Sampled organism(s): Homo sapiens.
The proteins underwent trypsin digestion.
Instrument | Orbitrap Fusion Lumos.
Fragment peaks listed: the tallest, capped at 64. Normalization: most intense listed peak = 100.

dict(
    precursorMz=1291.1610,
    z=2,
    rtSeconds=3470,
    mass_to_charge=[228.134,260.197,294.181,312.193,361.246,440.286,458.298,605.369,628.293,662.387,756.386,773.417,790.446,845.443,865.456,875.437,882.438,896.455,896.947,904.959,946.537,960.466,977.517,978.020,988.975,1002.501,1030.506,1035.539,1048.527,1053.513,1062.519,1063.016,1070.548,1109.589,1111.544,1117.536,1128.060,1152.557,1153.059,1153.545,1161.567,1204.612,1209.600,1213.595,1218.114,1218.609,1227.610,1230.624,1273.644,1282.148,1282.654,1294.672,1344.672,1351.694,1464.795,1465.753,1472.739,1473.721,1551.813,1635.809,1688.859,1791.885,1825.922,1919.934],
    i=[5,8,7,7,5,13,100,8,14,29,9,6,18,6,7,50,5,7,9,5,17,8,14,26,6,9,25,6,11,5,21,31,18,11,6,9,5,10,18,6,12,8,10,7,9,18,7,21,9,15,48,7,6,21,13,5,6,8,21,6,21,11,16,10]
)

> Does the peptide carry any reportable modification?
No.

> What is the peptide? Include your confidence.
VGAVDADKHHSLGGQYGVQGFPTIK, probability 99%

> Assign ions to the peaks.
* 228.134 = b3
* 260.197 = y2
* 294.181 = internal PTI-H2O
* 312.193 = internal PTI
* 361.246 = y3
* 440.286 = y4-H2O
* 458.298 = y4
* 605.369 = y5
* 628.293 = b7
* 662.387 = y6
* 756.386 = b8
* 773.417 = y7-NH3
* 790.446 = y7
* 875.437 = b9-H2O
* 896.455 = b18^2
* 904.959 = y17-NH3^2
* 946.537 = y9
* 960.466 = b19^2
* 977.517 = y18^2
* 978.020 = y18^2 M+1
* 988.975 = b20^2
* 1030.506 = b10
* 1053.513 = b21-H2O^2
* 1062.519 = b21^2
* 1063.016 = b21^2 M+1
* 1070.548 = y20^2
* 1109.589 = y10
* 1117.536 = b11
* 1128.060 = y21^2
* 1152.557 = b23-H2O^2
* 1153.059 = b23-NH3^2
* 1161.567 = b23^2
* 1204.612 = y23-NH3^2
* 1209.600 = b24-NH3^2
* 1213.595 = b12-NH3
* 1218.114 = b24^2
* 1218.609 = b24^2 M+1
* 1230.624 = b12
* 1282.148 = parent-H2O^2
* 1282.654 = parent-NH3^2
* 1294.672 = y12
* 1344.672 = b14
* 1351.694 = y13
* 1464.795 = y14
* 1472.739 = b15
* 1551.813 = y15
* 1635.809 = b16
* 1688.859 = y16
* 1791.885 = b18
* 1825.922 = y17
* 1919.934 = b19

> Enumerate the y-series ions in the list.
y2, y3, y4, y5, y6, y7, y9, y10, y12, y13, y14, y15, y16, y17, y18, y20 and y21.